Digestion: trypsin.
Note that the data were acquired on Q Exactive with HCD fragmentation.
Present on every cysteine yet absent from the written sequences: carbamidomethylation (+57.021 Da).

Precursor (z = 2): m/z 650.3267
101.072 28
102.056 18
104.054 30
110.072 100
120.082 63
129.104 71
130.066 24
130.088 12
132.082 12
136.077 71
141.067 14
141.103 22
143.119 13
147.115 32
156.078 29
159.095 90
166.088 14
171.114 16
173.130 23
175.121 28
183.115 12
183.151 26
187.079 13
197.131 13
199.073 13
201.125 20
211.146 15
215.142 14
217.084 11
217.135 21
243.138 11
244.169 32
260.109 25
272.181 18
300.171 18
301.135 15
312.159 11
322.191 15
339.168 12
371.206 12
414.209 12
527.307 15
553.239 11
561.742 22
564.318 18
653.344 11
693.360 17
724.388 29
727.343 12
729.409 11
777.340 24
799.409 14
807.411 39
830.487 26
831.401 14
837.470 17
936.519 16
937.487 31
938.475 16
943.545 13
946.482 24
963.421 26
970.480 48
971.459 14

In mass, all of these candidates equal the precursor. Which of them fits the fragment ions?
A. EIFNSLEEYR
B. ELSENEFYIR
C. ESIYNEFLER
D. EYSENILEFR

Best fit: C

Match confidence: confident
Matched peaks: 136.077 (imm. Y); 120.082 (imm. F); 970.480 (y7); 807.411 (y6); 175.121 (y1); 102.056 (a1); 564.318 (y4); 693.360 (y5); 199.073 (b2-H2O); 217.084 (b2); 312.159 (b3-H2O)